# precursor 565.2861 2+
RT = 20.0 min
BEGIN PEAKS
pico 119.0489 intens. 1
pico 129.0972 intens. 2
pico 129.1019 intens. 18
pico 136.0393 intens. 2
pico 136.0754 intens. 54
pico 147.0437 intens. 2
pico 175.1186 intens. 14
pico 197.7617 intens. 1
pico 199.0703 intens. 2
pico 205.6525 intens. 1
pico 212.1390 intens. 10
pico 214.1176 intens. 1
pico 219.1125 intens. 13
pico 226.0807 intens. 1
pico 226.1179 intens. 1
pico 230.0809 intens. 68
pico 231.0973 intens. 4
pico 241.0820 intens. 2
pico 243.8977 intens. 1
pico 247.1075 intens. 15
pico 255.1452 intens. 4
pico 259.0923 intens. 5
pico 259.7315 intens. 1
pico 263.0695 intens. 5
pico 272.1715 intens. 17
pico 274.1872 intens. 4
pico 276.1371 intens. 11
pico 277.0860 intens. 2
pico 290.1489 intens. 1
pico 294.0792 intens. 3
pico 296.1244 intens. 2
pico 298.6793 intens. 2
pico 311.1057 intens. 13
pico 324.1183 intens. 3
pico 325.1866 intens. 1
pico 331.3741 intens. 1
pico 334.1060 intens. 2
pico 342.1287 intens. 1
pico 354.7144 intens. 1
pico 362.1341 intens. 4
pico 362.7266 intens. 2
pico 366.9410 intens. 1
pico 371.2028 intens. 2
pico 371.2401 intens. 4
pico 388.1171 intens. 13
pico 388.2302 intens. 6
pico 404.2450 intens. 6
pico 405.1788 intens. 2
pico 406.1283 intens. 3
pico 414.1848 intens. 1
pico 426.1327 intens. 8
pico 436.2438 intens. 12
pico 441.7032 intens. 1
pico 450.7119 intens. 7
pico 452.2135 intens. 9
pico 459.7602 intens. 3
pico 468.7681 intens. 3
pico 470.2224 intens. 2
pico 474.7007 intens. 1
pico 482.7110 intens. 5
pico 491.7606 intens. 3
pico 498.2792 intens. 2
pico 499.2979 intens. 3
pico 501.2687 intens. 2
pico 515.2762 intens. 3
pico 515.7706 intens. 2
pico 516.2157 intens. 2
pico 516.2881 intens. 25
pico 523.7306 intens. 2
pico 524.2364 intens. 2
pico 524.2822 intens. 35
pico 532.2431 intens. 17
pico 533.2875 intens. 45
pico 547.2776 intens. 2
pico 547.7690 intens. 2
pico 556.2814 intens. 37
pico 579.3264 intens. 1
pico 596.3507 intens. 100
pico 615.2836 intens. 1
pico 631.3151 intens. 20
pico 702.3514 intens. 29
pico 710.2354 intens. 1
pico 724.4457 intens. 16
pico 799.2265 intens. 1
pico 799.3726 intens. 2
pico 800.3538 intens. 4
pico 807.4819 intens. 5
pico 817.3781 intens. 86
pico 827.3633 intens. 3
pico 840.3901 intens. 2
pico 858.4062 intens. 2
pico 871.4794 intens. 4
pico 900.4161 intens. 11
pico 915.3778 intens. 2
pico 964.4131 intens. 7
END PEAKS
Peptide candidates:
1. EEM(+15.99)KPQVPR - 99%
Mods: oxidation on M3
Calculated mass: 1128.5597 Da
Mass error: -1.9 ppm
Explained intensity: 36%
Bond coverage: 7 of 8
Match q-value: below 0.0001
Protein's organism: Prevotella intermedia
Residues the ladder does not order: none
Matched peaks:
ion	m/z
y1	175.1186
a2	231.0973
b2-H2O	241.0820
y2-NH3	255.1452
b2	259.0923
y2	272.1715
y5++	298.6793
int(PQV)	325.1866
b3-CH4SO	342.1287
y6++	362.7266
y3	371.2401
b3-H2O	388.1171
y7-CH4SO++	404.2450
int(EM(+15.99)K)	405.1788
b3	406.1283
y7++	436.2438
b4-CH4SO	470.2224
y8-H2O++	491.7606
y4	499.2979
b4-H2O	516.2157
precursor-CH4SO++	533.2875
precursor-H2O++	556.2814
y5-NH3	579.3264
y5	596.3507
y6	724.4457
y7-CH4SO	807.4819
b7-H2O	840.3901
b7	858.4062
y7	871.4794
Probable second peptide in the scan: YM(+15.99)DADQNVR (2+, m/z 564.24): y2 274.1872, b2 311.1057, y3 388.2302, b3 426.1327, y4 516.2881, y5 631.3151, y6 702.3514, y7 817.3781, y8 964.4131

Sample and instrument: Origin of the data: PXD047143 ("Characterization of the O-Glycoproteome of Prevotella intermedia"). The sample was taken from Prevotella intermedia ATCC 25611 = DSM 20706. The peptides result from digestion with trypsin. These spectra were measured on Orbitrap Fusion Lumos.